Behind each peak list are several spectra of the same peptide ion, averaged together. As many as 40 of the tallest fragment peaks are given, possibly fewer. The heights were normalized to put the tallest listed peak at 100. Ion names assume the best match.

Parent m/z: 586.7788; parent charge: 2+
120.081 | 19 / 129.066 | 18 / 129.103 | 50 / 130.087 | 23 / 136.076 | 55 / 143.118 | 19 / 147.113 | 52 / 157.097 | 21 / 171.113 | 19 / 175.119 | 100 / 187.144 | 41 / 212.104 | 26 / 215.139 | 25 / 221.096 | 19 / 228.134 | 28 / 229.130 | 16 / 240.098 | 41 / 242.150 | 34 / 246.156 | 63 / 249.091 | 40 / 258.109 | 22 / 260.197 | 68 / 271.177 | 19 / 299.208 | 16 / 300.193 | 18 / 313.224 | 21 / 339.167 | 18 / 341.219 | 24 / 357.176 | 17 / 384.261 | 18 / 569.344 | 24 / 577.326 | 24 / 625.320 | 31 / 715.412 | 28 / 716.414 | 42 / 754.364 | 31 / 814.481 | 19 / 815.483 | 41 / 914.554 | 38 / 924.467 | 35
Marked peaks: 129.103 [y1-18], 130.087 [y1-17], 136.076 [imm. Y], 147.113 [y1], 221.096 [a2], 249.091 [b2], 260.197 [y2], 625.320 [y5], 754.364 [y6], 924.467 [y8]
Best hit: M[Oxidation]TGLESYDIK
Confidence: 99%
Molecular formula: C50H81N11O19S
Bond coverage: 5 of 9
Residues the ladder does not order: M1-T2, G3-L4, S6-D8

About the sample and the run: This one is from Escherichia coli. Method used for fragmentation: HCD.